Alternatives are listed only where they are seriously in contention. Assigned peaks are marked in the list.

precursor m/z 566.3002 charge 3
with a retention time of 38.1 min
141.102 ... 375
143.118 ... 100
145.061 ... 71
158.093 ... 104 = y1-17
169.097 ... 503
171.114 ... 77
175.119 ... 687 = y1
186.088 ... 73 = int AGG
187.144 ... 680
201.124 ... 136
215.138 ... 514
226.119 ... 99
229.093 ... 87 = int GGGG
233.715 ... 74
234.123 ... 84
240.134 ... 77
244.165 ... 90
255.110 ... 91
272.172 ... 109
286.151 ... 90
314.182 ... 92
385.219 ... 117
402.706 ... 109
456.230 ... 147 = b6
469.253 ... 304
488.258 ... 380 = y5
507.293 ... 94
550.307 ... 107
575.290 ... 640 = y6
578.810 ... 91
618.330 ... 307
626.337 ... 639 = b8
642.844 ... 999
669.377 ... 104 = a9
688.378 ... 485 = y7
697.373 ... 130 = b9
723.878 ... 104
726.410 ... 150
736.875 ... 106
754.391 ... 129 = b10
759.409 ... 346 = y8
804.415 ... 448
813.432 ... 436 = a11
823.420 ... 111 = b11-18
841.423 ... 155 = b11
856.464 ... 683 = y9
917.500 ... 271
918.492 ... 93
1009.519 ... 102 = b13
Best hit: RAGGGGLGAGSPALSGGQAR
Reliability: very strong
Next best: -
Modifications: none | Calculated mass: 1695.8765 Da | Matched intensity: 45% | Backbone bonds with an ion: 10 of 19 | Protein's organism: Equus caballus | Observed mass: 1695.879 Da | Residues the ladder does not order: R1-G6, L7-G8, G16-A19

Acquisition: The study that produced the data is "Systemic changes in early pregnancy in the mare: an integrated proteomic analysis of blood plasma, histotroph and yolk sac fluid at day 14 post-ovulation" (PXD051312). The sample under study is from Equus caballus. The study examines systemic proteome changes in early equine pregnancy by comparing blood plasma from pregnant and non-pregnant Thoroughbred mares at day 14 after ovulation. Plasma results were aligned with proteomes of uterine fluid (histotroph) and conceptus yolk sac fluid from 14-day pregnant mares. Peptides were produced with trypsin as the protease. These are HCD spectra.